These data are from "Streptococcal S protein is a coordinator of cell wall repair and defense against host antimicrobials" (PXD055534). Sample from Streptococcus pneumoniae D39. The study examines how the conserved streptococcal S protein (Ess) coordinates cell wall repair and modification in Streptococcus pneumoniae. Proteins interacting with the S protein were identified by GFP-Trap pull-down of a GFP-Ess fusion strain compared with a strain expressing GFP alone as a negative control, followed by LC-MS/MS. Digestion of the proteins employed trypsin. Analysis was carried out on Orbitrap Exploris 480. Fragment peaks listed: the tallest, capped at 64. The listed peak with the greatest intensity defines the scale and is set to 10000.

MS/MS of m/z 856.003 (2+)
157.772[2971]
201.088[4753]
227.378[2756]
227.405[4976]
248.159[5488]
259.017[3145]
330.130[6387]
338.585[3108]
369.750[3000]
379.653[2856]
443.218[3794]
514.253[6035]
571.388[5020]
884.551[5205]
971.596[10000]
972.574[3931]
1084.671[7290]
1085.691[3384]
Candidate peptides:
1) AEELALISGQKPLITK [very strong, 99%]
Mods: none
Calculated mass: 1709.9927 Da
Intensity explained: 64%
Bonds covered: 9 of 15
From protein: Large ribosomal subunit protein uL5 (rplE, Q04MM4)
Residues: 55-70
Termini: one end was not made by the enzyme
Order not fixed by the main ion series: A1-E2, G9-K11, P12-I14, T15-K16
Peak labels: b2+ at 201.088 | y2+ at 248.159 | b3+ at 330.130 | b4+ at 443.218 | b5+ at 514.253 | y5+ at 571.388 | y8+ at 884.551 | y9+ at 971.596 | y10+ at 1084.671